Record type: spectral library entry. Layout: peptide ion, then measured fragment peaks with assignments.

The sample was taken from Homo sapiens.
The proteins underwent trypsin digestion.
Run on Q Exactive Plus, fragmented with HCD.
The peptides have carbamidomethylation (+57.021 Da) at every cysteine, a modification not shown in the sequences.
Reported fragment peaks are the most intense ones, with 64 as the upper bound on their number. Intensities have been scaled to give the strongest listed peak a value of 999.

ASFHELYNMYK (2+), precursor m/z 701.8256
(136.0757,999) imm(Y)
(110.0715,871) imm(H)
(120.0809,767) imm(F)
(129.1024,556) y1-H2O
(147.1128,534) y1
(310.1761,452) y2
(130.0864,435) y1-NH3
(962.4401,369) b8
(572.2451,368) b5
(960.4501,332) y7
(685.3316,327) b6
(549.2584,281) y8++
(104.0531,267) imm(M)
(831.4039,230) y6
(415.2109,189) a4
(443.2032,186) b4
(267.1088,185) int(HE)
(285.1343,181) int(FH)
(848.3931,171) b7
(718.3221,163) y5
(555.2575,154) y4
(441.2168,147) y3
(657.2991,135) y10-H2O++
(173.1284,135)
(278.1133,128) int(YN)
(1093.4624,122)
(788.3398,120)
(544.2510,115) a5
(391.1974,100) int(LYN)
(175.1193,99)
(414.1780,99) int(FHE)
(1097.5028,97) y8
(255.1449,95)
(239.1142,95) int(HE-CO)
(201.1232,94)
(257.1402,93) int(FH-CO)
(409.1531,86) int(YNM)
(268.1086,76)
(216.0983,71)
(101.0714,69)
(159.0766,69) b2
(169.0970,67)
(131.0813,66) a2
(554.2356,64) b5-H2O
(944.4252,63) b8-H2O
(362.1820,61) int(HEL-H2O)
(249.0987,59) int(HE-H2O)
(684.3550,59)
(667.3190,56) b6-H2O
(119.0493,55)
(136.0863,55)
(292.1661,54) y2-H2O
(199.1808,54)
(164.0823,52)
(207.1134,52)
(520.2411,51) int(ELYN)
(166.0616,51)
(372.1688,50) int(SFH)
(917.4197,50)
(272.1725,49)
(246.0918,48) int(NM)
(244.1667,46)
(380.1924,46) int(HEL)
(397.2010,45)
Posterior probability: 99%

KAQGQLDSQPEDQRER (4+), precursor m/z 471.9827
(465.2252,999) y7++
(129.1022,616)
(294.6639,409) y4++
(572.7711,341) y9++
(175.1189,292) y1
(513.2781,238) b5
(630.2810,200) y10++
(402.2447,143)
(136.0755,140)
(101.0713,138) imm(Q)
(496.2528,136) b5-NH3
(110.0714,134)
(641.3385,134)
(102.0551,108) imm(E)
(520.7420,106) y8-NH3++
(147.1126,103)
(352.1778,94) y5++
(200.1389,93) b2
(438.2705,86)
(342.1286,82) int(PED)
(912.4167,82) y7-NH3
(216.0974,82) int(SQ)
(328.1978,81) b3
(286.1512,77) y2-H2O
(229.1173,77) int(LD)
(456.7130,76) y7-NH3++
(105.0660,75)
(303.1776,74)
(130.0862,73)
(687.3257,71) y11++ M+1
(662.3302,70)
(112.0871,69) imm(R-NH3)
(195.1126,68)
(741.3893,67) b7
(186.0874,67) int(QG)
(588.3239,66) y4
(129.0657,65)
(626.3719,62)
(686.8291,61) y11++
(285.6592,61) y4-H2O++
(416.6979,59) y6++
(385.2188,59) b4
(434.2180,57)
(155.0811,57)
(686.3267,57) y5-NH3
(199.1075,55) int(PE-CO)
(201.1241,53) int(LD-CO)
(310.1877,53) b3-H2O
(212.1387,51)
(240.1342,50)
(547.3077,48)
(621.7651,47) y10-NH3++
(321.1718,47)
(227.1021,46) int(PE)
(479.2222,45)
(314.1469,44) int(QGQ)
(183.1122,43) b2-NH3
(297.1197,43)
(200.1022,43) int(AQ)
(571.3018,42)
(544.2910,42)
(143.1176,42)
(815.3666,40) y6-NH3
(202.0817,40)
Posterior probability: 99%

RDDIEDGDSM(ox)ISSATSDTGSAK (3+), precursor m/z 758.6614
(1011.4580,999) y11
(741.3729,847)
(1150.4312,704) b10
(924.4257,628) y10
(766.3563,585) y8
(916.3627,577) b8
(985.3834,466)
(629.2888,463) b5
(463.2510,440) y5
(744.3149,410) b6
(837.3940,410) y9
(1003.3946,357) b9
(665.3091,350) y7
(500.2479,272) b4
(644.3085,229)
(578.2775,206) y6
(362.2030,188) y4
(1124.5408,186) y12
(993.4453,186) y11-H2O
(387.1601,185) b3
(147.1125,179) y1
(566.7142,161) b10-H2O++
(493.1969,159) b9-H2O++
(129.1023,159) y1-H2O
(425.1668,158)
(1086.4269,151) b10-CH4SO
(246.1554,150)
(175.1188,148)
(235.0741,127) int(SM(ox))
(975.4349,126)
(317.2177,121)
(801.3388,120) b7
(153.0658,115)
(305.1819,114) y3
(496.2761,112)
(1132.4185,111) b10-H2O
(502.1982,110) b9++
(557.7109,108)
(201.1234,107) y2-NH3
(347.2286,103)
(906.4194,100) y10-H2O
(136.0758,96)
(130.0864,92) y1-NH3
(1058.4333,89)
(242.0766,88)
(233.1312,83)
(819.3750,80)
(643.7792,78)
(534.7162,76)
(217.0633,75) int(SM(ox)-H2O)
(204.1342,73)
(357.1033,73)
(228.0972,72)
(1263.5166,71) b11
(218.1499,70) y2
(586.2672,70)
(1235.5269,69) a11
(584.3083,69)
(520.7148,66)
(967.3699,63)
(157.0605,63)
(288.0813,60) int(DGD)
(102.0549,60) imm(E)
(918.3574,60)
Posterior probability: 99%